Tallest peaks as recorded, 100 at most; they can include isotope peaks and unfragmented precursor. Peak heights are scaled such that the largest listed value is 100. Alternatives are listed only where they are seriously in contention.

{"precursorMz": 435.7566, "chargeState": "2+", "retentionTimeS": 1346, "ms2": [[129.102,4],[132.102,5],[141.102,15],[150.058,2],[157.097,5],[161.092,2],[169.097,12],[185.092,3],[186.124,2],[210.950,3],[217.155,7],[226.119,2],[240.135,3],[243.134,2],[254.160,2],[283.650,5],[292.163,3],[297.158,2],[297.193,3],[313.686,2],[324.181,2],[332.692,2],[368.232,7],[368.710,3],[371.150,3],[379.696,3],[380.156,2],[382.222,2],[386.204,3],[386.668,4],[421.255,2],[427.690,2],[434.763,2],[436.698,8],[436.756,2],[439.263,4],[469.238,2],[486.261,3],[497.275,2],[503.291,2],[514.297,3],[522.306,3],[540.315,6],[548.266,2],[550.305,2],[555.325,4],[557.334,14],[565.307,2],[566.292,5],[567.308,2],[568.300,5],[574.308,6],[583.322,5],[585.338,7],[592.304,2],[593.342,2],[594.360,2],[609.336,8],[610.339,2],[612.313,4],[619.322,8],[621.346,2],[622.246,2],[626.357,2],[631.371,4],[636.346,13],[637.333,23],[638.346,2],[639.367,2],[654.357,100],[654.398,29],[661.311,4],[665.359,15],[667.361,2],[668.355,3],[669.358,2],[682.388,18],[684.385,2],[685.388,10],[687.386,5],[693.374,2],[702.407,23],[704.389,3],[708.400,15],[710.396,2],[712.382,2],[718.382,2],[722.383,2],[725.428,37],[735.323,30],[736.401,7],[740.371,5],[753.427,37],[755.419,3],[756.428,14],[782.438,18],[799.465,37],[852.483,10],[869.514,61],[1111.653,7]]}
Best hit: APAKATNVV
P(correct): 0.99
Elemental formula: C38H67N11O12; Precursor mass error: +1.8 ppm; Bonds covered: 8 of 8; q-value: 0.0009; Protein match: UDP-glucose:glycoprotein glucosyltransferase 2 (UGGT2, Q9NYU1); Protein's organism: Homo sapiens; Precursor neutral mass: 869.499 Da; Stretches of unproven order: none
Fragment matches: a2 = 141.102, b2 = 169.097, y2 = 217.155, b3 = 240.135, int. PAK = 297.193, b4 = 368.232, b8-NH3++ = 368.710, int. ATNV = 386.204, b5-H2O = 421.255, b5 = 439.263, y5-NH3 = 486.261, y5 = 503.291, b6-H2O = 522.306, b6 = 540.315, int. PAKATN = 583.322, y6 = 631.371, b7-H2O = 636.346, b7-NH3 = 637.333, b7 = 654.357, y7-NH3 = 685.388, y7 = 702.407, a8 = 725.428, b8-NH3 = 736.401, b8 = 753.427, y8-NH3 = 782.438, y8 = 799.465

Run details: Organism: Homo sapiens. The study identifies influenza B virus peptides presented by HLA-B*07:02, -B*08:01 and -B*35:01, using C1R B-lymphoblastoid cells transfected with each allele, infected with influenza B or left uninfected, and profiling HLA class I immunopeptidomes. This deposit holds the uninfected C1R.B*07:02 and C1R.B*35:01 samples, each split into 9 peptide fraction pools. Proteolytic digestion was not part of the sample preparation. Data were collected on Q Exactive.